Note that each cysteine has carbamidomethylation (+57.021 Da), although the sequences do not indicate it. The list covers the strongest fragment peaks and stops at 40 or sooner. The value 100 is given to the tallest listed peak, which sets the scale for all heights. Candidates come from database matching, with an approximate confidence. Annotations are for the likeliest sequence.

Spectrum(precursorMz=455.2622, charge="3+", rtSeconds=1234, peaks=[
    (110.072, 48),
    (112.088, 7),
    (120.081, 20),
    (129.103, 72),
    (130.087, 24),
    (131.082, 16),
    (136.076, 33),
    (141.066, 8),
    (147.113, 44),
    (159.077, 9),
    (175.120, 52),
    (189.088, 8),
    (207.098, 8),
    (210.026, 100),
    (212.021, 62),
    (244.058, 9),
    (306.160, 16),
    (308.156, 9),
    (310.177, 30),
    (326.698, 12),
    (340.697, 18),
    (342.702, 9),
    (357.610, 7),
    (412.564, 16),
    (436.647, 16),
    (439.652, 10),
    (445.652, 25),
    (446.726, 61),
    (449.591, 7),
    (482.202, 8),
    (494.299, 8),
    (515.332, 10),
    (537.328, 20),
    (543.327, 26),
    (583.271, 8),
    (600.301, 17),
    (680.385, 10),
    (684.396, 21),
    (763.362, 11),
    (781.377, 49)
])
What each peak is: y1 +K (147.113) | y4 +HRP (537.328) | y5 +F (684.396) | y5++ (342.702) | b5 (543.327) | b6 +H (680.385) | b6++ (340.697) | y1-H2O (129.103) | y1-NH3 (130.087) | a5 (515.332) | prec-NH3+++ (449.591) | immonium H (110.072) | immonium R-NH3 (112.088) | immonium F (120.081)
Proposed peptides: {"VRTSVHFHRPK": "highly likely"}
PTMs: none; Molecular formula: C61H98N22O14; Monoisotopic mass: 1362.7633 Da; Error: +1.1 ppm; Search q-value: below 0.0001; Neutral mass: 1362.765 Da; Residues the ladder does not order: V1-V5, H8-P10

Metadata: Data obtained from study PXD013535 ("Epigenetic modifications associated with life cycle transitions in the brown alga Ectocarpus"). This one is from Ectocarpus siliculosus. Recorded for this sample: strain: Ec32; material: histones from isolated nuclei; extract: acid-extracted histones, SDS-PAGE gel band, protease digest. Proteins were proteolysed with trypsin. Instrument: Q Exactive HF-X; fragmentation: HCD.